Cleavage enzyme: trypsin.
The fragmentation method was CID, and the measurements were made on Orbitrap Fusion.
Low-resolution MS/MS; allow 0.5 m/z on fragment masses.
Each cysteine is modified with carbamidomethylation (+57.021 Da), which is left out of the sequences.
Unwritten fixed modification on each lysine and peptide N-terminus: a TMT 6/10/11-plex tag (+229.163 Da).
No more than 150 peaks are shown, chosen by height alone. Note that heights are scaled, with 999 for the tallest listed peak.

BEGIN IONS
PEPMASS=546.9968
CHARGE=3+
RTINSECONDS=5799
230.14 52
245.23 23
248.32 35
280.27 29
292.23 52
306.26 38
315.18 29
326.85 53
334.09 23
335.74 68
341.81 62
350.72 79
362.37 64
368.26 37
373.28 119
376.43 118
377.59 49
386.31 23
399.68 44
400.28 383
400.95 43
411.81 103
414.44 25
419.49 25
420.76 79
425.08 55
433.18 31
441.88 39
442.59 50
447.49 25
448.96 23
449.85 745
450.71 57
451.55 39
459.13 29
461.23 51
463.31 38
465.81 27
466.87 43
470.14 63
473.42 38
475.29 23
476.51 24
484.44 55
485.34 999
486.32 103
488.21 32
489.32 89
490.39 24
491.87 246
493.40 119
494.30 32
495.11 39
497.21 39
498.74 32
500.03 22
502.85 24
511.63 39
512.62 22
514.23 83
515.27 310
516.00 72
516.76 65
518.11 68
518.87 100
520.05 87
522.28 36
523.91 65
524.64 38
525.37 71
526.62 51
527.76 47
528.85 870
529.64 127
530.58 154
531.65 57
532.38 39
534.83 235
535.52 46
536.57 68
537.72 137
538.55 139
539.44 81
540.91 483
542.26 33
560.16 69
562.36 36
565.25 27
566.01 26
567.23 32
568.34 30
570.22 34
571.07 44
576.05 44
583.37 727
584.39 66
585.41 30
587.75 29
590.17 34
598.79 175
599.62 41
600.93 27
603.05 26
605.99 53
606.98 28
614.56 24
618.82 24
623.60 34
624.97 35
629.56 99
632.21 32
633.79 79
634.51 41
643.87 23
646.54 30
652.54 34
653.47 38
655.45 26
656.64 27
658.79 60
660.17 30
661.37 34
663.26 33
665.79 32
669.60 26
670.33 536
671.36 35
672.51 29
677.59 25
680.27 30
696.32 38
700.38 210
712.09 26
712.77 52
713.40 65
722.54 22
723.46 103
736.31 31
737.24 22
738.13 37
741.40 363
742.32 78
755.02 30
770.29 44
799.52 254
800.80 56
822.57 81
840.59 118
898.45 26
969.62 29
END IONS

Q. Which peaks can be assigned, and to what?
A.
  373.28 y_3
  486.32 y_4
  583.37 y_5
  670.33 y_6
  741.40 y_7
  840.59 y_8
  700.38 b_5
  799.52 b_6
  400.28 b_6++
  449.85 b_7++
  969.62 b_8
  485.34 b_8++
  528.85 b_9++
  723.46 y_7-H2O
  411.81 y_8-H2O++
  584.39 y_5 13C
  671.36 y_6 13C
  742.32 y_7 13C

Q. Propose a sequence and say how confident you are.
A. AIQSAVVASPLPTR (confidence 99%)

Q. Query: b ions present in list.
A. b5, b6, b7, b8 and b9.

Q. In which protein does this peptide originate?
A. TmcB/TmcC TPR repeats domain-containing protein (PAPYR_1365, A0ABQ8UZF1), residues 423 to 436.

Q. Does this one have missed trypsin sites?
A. Missed cleavages: none.